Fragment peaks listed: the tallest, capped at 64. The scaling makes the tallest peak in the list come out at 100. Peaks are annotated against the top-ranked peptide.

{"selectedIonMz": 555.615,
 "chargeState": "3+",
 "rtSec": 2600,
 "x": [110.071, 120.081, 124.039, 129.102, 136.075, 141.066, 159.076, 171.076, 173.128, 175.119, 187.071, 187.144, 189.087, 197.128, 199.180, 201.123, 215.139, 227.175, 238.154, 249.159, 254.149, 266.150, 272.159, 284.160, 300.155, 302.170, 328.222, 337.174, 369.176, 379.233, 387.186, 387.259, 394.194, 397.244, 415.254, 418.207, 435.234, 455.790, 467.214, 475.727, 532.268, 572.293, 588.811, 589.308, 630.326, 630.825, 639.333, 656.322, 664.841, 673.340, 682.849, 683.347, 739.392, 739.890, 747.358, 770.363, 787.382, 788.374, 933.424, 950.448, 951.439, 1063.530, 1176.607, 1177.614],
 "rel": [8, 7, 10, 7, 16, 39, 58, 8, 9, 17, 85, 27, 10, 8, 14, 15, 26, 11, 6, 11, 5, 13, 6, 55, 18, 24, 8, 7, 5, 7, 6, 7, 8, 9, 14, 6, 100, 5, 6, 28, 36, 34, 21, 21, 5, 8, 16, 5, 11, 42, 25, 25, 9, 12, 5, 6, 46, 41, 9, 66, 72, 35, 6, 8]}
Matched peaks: H immonium 110.07; Y immonium 136.08; a2 159.08; internal ST-H2O 171.08; internal LS-CO 173.13; y1 175.12; b2 187.07; internal TL-CO 187.14; internal ST 189.09; internal TL-H2O 197.13; internal LL-CO 199.18; internal LS 201.12; internal TL 215.14; internal LL 227.18; a3 272.16; internal LST-H2O 284.16; b3 300.16; internal LST 302.17; internal TLL 328.22; y5++ 337.17; b4-H2O 369.18; b4 387.19; y6++ 394.19; internal LSTL 415.25; y3-NH3 418.21; y3 435.23; y7-NH3++ 467.21; y7++ 475.73; y8++ 532.27; y4 572.29; y9++ 588.81; y9++ 13C 589.31; y10-H2O++ 630.33; y10-NH3++ 630.83; y10++ 639.33; y5 673.34; y11++ 682.85; y11++ 13C 683.35; y12++ 739.39; y12++ 13C 739.89; y6-NH3 770.36; y6 787.38; y7-NH3 933.42; y7 950.45; y8 1063.53; y9 1176.61; y9 13C 1177.61
Peptide call: GELSTLLYNTHPYR as its M+1 isotope
Assignment confidence: 90%
Calculated mass: 1662.8366 Da; Intensity explained: 80%; Bonds covered: 11 of 13; Precursor neutral mass: 1663.823 Da (M+1 peak); Residues whose order the peaks leave open: G1-E2, P12-Y13

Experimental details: Sample origin: Homo sapiens. Digest: trypsin. MS2 fragmentation method: HCD.